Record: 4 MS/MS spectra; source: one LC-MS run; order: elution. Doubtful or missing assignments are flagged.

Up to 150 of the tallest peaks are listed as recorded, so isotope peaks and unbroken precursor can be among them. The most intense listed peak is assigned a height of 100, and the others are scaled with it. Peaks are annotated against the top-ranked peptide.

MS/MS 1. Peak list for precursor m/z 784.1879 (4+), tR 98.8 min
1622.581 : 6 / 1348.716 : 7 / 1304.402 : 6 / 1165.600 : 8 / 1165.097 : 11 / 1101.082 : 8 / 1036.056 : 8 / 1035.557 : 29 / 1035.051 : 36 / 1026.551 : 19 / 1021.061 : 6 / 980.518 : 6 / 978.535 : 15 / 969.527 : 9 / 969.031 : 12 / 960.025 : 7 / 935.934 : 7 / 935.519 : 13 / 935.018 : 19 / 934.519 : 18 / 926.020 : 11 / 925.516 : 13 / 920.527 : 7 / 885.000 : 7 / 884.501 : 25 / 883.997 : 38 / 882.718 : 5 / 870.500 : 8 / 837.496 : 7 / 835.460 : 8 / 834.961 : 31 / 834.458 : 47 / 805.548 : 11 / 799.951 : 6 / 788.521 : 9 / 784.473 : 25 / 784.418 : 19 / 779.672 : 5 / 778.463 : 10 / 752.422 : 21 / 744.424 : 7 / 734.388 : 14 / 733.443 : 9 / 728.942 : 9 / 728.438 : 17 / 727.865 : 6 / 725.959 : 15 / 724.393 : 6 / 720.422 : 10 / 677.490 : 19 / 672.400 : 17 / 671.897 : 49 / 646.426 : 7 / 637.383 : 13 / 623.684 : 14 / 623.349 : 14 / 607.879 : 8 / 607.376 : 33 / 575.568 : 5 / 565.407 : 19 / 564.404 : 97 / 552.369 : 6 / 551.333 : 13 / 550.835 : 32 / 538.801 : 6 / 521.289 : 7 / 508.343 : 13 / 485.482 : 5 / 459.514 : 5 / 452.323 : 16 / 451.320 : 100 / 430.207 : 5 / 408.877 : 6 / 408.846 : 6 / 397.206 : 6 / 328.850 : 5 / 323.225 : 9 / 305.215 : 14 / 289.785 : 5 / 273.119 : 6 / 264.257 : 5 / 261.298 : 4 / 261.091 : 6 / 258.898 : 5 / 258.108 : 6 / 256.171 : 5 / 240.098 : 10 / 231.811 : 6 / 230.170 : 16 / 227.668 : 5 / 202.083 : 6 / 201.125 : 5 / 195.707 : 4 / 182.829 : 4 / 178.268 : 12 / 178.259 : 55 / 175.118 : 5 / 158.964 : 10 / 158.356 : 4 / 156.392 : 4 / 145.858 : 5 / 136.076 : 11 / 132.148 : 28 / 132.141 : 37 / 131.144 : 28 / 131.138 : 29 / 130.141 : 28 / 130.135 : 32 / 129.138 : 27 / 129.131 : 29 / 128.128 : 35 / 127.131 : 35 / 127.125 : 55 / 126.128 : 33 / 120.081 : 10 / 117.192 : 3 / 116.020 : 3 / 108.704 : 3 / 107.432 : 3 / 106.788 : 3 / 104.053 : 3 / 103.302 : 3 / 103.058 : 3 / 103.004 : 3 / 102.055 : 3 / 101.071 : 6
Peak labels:
Imm-Q 101.071
Imm-E 102.055
Imm-M 104.053
Imm-F 120.081
tag reporter 126.128
tag reporter 127.125
tag reporter 127.131
tag reporter 128.128
tag reporter 129.131
tag reporter 129.138
tag reporter 130.135
tag reporter 130.141
tag reporter 131.138
tag reporter 131.144
tag reporter 132.141
tag reporter 132.148
internal-VT 201.125
internal-SN 202.083
internal-EQ-H2O 240.098
internal-EQ 258.108
internal-ME 261.091
whole tag 305.215
y(1) 451.320
y(1) M+1 452.323
b(2) 521.289
b(4)(2+) 550.835
b(4)(2+) M+1 551.333
y(2) 564.404
y(2) M+1 565.407
b(5)(2+) 607.376
b(5)(2+) M+1 607.879
b(6)(2+) 671.897
b(6)(2+) M+1 672.400
y(3) 677.490
b(7)(2+) 728.438
b(7)(2+) M+1 728.942
y(4)-NH3 788.521
y(4) 805.548
b(9)(2+) 834.458
b(9)(2+) M+1 834.961
b(9)(2+) M+2 835.460
b(10)(2+) 883.997
b(10)(2+) M+1 884.501
b(10)(2+) M+2 885.000
b(11)-H2O(2+) 925.516
b(11)-H2O(2+) M+1 926.020
b(11)(2+) 934.519
b(11)(2+) M+1 935.018
b(11)(2+) M+2 935.519
b(12)-H2O(2+) 969.031
b(12)-H2O(2+) M+1 969.527
b(13)-NH3(2+) 1026.551
b(13)(2+) 1035.051
b(13)(2+) M+1 1035.557
b(13)(2+) M+2 1036.056
b(15)(2+) 1165.097
b(15)(2+) M+1 1165.600
Possible identities:
* [TMTpro]-SEFK[TMTpro]LELD[Dehydrated]DVTSNMEQIIK[TMTpro] (0.45)
* [TMTpro]-SEFK[TMTpro]LELDD[Dehydrated]VTSNMEQIIK[TMTpro] (0.45)
The site of the modification is ambiguous.

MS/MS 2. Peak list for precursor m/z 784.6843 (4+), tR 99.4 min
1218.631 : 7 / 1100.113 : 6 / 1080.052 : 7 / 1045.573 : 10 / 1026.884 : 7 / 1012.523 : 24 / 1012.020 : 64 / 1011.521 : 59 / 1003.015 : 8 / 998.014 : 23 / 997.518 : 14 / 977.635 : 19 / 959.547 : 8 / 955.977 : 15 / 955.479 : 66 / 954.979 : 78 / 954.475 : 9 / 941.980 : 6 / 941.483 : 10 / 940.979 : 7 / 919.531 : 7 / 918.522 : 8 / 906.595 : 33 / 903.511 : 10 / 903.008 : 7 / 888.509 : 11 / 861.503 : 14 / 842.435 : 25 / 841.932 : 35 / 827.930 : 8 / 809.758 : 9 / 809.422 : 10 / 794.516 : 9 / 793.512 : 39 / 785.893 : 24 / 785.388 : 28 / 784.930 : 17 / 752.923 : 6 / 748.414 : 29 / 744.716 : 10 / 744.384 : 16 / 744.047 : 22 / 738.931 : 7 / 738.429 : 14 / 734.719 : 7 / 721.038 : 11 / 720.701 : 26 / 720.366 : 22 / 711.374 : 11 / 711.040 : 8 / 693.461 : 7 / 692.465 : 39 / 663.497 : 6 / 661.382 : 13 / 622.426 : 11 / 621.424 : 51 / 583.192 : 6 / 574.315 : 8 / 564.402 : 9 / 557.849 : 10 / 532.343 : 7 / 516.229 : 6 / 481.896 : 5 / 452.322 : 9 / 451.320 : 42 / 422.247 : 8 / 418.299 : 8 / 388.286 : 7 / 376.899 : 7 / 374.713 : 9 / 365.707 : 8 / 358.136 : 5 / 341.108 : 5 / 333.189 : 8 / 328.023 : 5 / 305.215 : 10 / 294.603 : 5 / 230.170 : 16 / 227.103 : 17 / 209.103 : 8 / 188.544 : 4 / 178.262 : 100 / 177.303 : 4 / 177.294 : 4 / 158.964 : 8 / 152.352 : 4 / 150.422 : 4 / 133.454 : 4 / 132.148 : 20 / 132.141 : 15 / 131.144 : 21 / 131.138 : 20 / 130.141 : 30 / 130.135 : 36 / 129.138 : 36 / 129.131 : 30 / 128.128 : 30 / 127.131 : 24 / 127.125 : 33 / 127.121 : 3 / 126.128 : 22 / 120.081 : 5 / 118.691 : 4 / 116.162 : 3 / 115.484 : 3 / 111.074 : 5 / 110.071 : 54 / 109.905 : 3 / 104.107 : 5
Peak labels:
Imm-H 110.071
Imm-H M+1 111.074
tag reporter 126.128
tag reporter 127.121
tag reporter 127.125
tag reporter 127.131
tag reporter 128.128
tag reporter 129.131
tag reporter 129.138
tag reporter 130.135
tag reporter 130.141
tag reporter 131.138
tag reporter 131.144
tag reporter 132.141
tag reporter 132.148
whole tag 305.215
internal-GQGD 358.136
b(1) 418.299
y(1) 451.320
y(1) M+1 452.322
b(2) 532.343
y(8)(2+) 557.849
y(2) 564.402
y(3) 621.424
y(3) M+1 622.426
b(3) 661.382
y(4) 692.465
b(4) 748.414
y(5) 793.512
y(5) M+1 794.516
b(5) 861.503
y(14)(2+) 903.008
y(14)(2+) M+1 903.511
y(6) 906.595
b(6) 918.522
b(6) M+1 919.531
y(15)(2+) 959.547
y(7) 977.635
y(17)(2+) 1045.573
b(17)(2+) 1080.052
b(9) 1218.631
Possible identities:
* [TMTpro]-INESIGQGDLSELPELHALTAGLK[TMTpro] plus a sodium ion in place of a proton (+21.982 Da), site not determined (0.90)

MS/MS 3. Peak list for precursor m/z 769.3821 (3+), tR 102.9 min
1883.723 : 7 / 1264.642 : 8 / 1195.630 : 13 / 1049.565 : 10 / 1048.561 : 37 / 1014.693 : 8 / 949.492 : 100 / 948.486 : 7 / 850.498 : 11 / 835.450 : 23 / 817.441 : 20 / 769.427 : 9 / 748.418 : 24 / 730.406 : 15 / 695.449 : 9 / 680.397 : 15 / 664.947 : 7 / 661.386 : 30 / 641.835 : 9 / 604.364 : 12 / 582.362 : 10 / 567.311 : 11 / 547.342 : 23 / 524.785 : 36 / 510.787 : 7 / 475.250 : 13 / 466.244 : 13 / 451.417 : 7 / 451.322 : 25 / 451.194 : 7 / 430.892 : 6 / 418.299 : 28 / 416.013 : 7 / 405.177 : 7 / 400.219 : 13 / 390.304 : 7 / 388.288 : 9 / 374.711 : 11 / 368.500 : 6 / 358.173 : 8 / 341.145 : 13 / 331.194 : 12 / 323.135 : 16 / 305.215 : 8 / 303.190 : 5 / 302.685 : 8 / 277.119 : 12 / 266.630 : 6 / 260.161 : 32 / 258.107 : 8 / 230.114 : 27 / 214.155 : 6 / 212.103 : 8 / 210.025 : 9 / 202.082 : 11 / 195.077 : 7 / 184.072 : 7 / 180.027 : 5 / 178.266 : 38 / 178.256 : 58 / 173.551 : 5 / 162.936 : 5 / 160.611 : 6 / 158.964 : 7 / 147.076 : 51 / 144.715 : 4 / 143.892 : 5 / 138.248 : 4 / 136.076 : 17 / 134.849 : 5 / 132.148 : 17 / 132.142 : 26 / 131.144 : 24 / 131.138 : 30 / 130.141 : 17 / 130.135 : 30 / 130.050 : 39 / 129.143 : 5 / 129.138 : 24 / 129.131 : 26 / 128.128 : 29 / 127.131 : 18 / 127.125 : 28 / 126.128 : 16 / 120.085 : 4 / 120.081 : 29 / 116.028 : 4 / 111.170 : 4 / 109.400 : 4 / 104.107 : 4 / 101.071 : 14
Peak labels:
Imm-Q 101.071
Imm-F 120.081
tag reporter 126.128
tag reporter 127.125
tag reporter 127.131
tag reporter 128.128
tag reporter 129.131
tag reporter 129.138
tag reporter 129.143
tag reporter 130.135
tag reporter 130.141
tag reporter 131.138
tag reporter 131.144
tag reporter 132.142
tag reporter 132.148
y(1) 147.076
internal-SN-H2O 184.072
internal-SN 202.082
internal-QT-H2O 212.103
internal-QT 230.114
internal-EQ 258.107
y(2) 260.161
internal-FE 277.119
whole tag 305.215
internal-QTQ 358.173
a(1) 390.304
internal-FEQ 405.177
b(1) 418.299
b(2) 547.342
b(3) 604.364
b(4) 661.386
b(5)-H2O 730.406
b(5) 748.418
b(6)-H2O 817.441
b(6) 835.450
b(7) 949.492
b(8) 1048.561
b(8) M+1 1049.565
b(9) 1195.630
b(10)-H2O 1264.642
Possible identities:
* [TMTpro]-IEGGSSNVFSMFEQTQIQ (0.99)
Theoretical neutral mass: 2305.1221 Da
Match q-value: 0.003

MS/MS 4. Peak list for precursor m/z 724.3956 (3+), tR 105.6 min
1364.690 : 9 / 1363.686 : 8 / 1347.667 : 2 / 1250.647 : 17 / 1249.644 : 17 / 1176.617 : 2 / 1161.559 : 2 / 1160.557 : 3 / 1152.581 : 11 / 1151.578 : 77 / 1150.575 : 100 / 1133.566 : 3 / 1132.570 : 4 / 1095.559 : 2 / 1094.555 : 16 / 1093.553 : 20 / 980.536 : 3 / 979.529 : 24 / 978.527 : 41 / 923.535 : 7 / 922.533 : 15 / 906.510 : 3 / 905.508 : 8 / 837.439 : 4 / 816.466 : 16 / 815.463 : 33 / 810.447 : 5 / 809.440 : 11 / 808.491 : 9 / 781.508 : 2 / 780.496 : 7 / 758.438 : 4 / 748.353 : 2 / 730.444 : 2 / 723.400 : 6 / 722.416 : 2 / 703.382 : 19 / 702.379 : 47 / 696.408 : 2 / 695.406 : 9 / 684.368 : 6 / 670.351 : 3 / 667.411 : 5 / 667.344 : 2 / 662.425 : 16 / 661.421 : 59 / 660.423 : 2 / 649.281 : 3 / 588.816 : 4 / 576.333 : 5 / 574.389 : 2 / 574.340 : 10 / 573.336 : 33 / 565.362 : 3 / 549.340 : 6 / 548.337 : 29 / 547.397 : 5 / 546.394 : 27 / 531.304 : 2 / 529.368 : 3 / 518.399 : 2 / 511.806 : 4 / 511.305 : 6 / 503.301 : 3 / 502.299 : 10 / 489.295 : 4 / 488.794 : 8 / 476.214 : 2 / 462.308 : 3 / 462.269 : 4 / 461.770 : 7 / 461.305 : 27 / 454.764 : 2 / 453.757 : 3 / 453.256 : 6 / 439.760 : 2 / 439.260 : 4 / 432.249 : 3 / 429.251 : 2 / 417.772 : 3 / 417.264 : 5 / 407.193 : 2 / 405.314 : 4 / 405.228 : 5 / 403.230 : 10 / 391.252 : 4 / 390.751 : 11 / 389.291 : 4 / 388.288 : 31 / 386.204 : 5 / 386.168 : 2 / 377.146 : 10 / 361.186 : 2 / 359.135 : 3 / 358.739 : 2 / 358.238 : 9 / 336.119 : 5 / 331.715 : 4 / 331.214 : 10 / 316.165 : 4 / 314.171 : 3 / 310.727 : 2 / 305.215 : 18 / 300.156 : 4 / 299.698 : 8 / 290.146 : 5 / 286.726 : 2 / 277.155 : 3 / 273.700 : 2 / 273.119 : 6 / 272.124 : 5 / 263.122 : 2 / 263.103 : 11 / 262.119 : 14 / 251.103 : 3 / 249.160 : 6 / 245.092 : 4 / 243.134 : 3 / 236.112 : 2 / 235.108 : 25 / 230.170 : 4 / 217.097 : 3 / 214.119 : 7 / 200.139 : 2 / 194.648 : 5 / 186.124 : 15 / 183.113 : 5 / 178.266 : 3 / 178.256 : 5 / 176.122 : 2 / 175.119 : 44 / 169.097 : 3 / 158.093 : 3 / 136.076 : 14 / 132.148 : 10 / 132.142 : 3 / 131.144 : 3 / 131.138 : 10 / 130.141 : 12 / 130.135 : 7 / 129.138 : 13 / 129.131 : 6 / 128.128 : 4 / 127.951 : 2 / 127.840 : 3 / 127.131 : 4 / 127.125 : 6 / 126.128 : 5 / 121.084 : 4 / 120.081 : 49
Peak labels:
Imm-F 120.081
Imm-F M+1 121.084
tag reporter 126.128
tag reporter 127.125
tag reporter 127.131
tag reporter 128.128
tag reporter 129.131
tag reporter 129.138
tag reporter 130.135
tag reporter 130.141
tag reporter 131.138
tag reporter 131.144
tag reporter 132.142
tag reporter 132.148
Imm-Y 136.076
y(1)-NH3 158.093
y(1) 175.119
y(1) M+1 176.122
internal-NV-CO 186.124
internal-NV 214.119
internal-DF-CO 235.108
internal-DF-CO M+1 236.112
internal-IE 243.134
internal-YI-CO 249.160
internal-FN 262.119
internal-DF 263.103
internal-FN M+1 263.122
internal-VGD 272.124
y(2)-NH3 273.119
b(2)(2+) 273.700
internal-YI 277.155
y(2) 290.146
internal-EAV 300.156
whole tag 305.215
internal-IEA 314.171
b(3)(2+) 331.214
b(3)(2+) M+1 331.715
internal-GDY 336.119
internal-FNV 361.186
internal-DFN 377.146
internal-NVGD 386.168
y(3)-NH3 386.204
y(3) 403.230
b(5)-NH3(2+) 453.256
b(5)-NH3(2+) M+1 453.757
b(5)(2+) 461.770
b(5)(2+) M+1 462.269
internal-DFNV 476.214
y(4) 502.299
y(4) M+1 503.301
b(6)(2+) 511.305
b(6)(2+) M+1 511.806
a(2) 518.399
b(2)-NH3 529.368
b(7)-NH3(2+) 531.304
b(2) 546.394
b(2) M+1 547.397
internal-K[TMTpro]D 548.337
internal-K[TMTpro]D M+1 549.340
y(5) 573.336
y(5) M+1 574.340
b(8)-NH3(2+) 588.816
b(3) 661.421
b(3) M+1 662.425
b(9)-NH3(2+) 670.351
y(6)-H2O 684.368
internal-K[TMTpro]DF 695.406
internal-K[TMTpro]DF M+1 696.408
y(6) 702.379
y(6) M+1 703.382
a(4) 780.496
b(4) 808.491
y(7) 815.463
y(7) M+1 816.466
b(5)-NH3 905.508
b(5)-NH3 M+1 906.510
b(5) 922.533
b(5) M+1 923.535
y(8) 978.527
y(8) M+1 979.529
y(8) M+2 980.536
y(9) 1093.553
y(9) M+1 1094.555
y(9) M+2 1095.559
y(10)-H2O 1132.570
y(10)-H2O M+1 1133.566
y(10) 1150.575
y(10) M+1 1151.578
y(10) M+2 1152.581
b(8)-NH3 1176.617
y(11) 1249.644
y(11) M+1 1250.647
y(12) 1363.686
y(12) M+1 1364.690
Possible identities:
* LK[TMTpro]DFNVGDYIEAVLDR (0.99)
Theoretical neutral mass: 2170.1595 Da
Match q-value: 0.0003

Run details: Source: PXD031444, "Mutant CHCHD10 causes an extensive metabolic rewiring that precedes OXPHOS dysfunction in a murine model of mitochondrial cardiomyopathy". This one is from Mus musculus. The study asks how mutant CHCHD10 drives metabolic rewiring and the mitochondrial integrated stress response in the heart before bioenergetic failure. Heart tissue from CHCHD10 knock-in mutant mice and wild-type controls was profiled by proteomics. The sample: material: heart. Digestion was done with trypsin. Tandem mass spectra were obtained on Orbitrap Fusion Lumos by means of HCD fragmentation.